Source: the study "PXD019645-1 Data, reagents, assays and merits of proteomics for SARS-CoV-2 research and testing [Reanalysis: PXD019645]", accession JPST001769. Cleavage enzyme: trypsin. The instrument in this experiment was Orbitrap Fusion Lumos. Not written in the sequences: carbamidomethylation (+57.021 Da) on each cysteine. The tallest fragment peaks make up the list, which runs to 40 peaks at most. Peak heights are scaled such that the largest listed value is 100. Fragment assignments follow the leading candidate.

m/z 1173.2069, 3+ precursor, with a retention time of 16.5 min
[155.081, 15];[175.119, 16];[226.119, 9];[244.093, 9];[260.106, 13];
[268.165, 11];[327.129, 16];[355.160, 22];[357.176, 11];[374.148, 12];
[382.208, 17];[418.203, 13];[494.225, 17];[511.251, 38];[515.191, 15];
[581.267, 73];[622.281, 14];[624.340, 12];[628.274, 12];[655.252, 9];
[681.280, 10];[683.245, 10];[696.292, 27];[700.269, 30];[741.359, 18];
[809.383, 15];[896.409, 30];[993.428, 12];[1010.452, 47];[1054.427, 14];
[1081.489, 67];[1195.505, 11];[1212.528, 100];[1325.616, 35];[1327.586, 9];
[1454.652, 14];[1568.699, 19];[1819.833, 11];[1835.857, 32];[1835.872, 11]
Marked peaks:
- internal-PG, 155.081
- y1, 175.119
- internal-PQ, 226.119
- internal-NE, 244.093
- b2, 260.106
- internal-PGL, 268.165
- internal-NPD, 327.129
- internal-PQE, 355.160
- internal-LNE, 357.176
- b3, 374.148
- internal-PGLN, 382.208
- y3, 418.203
- internal-PGLNE, 511.251
- internal-PQEC, 515.191
- y4, 581.267
- internal-PQECL, 628.274
- internal-PDNPQE, 681.280
- b6-NH3, 683.245
- y5, 696.292
- b6, 700.269
- internal-PQECLL, 741.359
- y6, 809.383
- y7, 896.409
- y8-NH3, 993.428
- y8, 1010.452
- b9, 1054.427
- y9, 1081.489
- y10-NH3, 1195.505
- y10, 1212.528
- y11, 1325.616
- y12, 1454.652
- y13, 1568.699
- y16, 1835.857
What it could be:
* VCNPDNPQECLLLEPGLNEIMANSLDYNER (0.99)
Mods: only the fixed ones
Elemental formula: C147H233N41O53S3
Calculated monoisotopic mass: 3516.5960 Da
Mass error: +0.8 ppm
Bonds covered: 17 of 29
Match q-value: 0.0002
Measured neutral mass: 3516.599 Da